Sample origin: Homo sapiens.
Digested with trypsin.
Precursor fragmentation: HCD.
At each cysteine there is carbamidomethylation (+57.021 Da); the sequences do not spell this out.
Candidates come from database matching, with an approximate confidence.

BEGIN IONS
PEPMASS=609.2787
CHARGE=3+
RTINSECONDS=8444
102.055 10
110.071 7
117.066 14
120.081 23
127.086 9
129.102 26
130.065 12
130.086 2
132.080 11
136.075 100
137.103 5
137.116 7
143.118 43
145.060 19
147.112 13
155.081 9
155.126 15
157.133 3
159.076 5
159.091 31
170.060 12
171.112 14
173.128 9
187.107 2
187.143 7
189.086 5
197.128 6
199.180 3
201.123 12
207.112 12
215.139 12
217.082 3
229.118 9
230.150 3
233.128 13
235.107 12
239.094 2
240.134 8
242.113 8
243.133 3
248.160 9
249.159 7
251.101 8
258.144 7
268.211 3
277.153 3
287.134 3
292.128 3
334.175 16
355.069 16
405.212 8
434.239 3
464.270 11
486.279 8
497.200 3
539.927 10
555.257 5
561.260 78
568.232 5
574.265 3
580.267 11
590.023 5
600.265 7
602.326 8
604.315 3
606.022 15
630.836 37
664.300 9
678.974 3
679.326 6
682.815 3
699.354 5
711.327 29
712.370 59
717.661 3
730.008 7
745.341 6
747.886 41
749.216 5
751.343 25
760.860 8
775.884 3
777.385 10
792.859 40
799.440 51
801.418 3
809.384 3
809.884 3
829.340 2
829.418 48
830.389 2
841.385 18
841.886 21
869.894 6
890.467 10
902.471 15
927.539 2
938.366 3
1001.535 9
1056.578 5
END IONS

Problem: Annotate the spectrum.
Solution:
mz,ion
102.055,immonium E
110.071,immonium H
117.066,a2
120.081,immonium F
129.102,y1-18
130.086,y1-17
136.075,immonium Y
145.060,b2
147.112,y1
159.091,immonium W
230.150,y2-18
242.113,b3
248.160,y2
434.239,y3
561.260,y13^3
580.267,y14^3
679.326,y11-64^2
682.815,y10^2
711.327,y11^2
760.860,y12-64^2
792.859,y12^2
809.384,y13-64^2
809.884,y13-64^2 iso1
841.385,y13^2
841.886,y13^2 iso1
869.894,y14^2

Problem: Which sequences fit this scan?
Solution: SGPYGFHEM[+15.9949]QELWTK, 99%